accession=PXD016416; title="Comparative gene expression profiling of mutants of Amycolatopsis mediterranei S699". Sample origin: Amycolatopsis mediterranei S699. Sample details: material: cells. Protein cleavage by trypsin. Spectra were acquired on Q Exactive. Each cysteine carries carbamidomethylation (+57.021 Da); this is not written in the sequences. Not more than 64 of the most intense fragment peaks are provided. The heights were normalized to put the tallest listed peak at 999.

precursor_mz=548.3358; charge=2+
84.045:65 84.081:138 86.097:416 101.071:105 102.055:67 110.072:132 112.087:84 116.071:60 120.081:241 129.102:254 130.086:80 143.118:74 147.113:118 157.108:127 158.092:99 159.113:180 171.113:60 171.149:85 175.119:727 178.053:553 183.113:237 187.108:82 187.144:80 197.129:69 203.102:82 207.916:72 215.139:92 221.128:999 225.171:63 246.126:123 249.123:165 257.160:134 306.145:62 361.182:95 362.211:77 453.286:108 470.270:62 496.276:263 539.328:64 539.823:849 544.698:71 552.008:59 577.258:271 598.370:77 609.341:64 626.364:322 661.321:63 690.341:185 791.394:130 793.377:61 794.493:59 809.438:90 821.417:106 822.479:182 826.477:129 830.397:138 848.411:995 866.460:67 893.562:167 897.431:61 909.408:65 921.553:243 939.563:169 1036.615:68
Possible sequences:
1. RLAEGVPVVR 99%
Modifications: none
Theoretical neutral mass: 1094.6560 Da
Error: +0.9 ppm
Matched intensity: 38%
Cleavages seen: 7 of 9
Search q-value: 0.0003
Source protein: Pyrroline-5-carboxylate reductase (proC, A0A9R0U5X6)
Taxon: Amycolatopsis mediterranei
Measured neutral mass: 1094.657 Da
Matched peaks:
* 175.119 = y1
* 826.477 = y8
* 939.563 = y9
* 470.270 = b4
* 626.364 = b6
* 362.211 = b7^2
* 822.479 = b8
* 921.553 = b9
* 157.108 = y1-18
* 158.092 = y1-17
* 257.160 = y2-17
* 453.286 = y4-17
* 609.341 = b6-17
* 598.370 = a6
* 794.493 = a8
* 893.562 = a9
* 539.328 = p-18^2
* 539.823 = p-17^2
* 84.045 = imm E-18
* 86.097 = imm L/I
* 102.055 = imm E
* 112.087 = imm R-17
Likely co-fragmented peptide: TFGTLSEGER [z=2] - b2 249.123, b3 306.145, y3 361.182, y5 577.258, y6 690.341, y7 791.394, b8 793.377, y8 848.411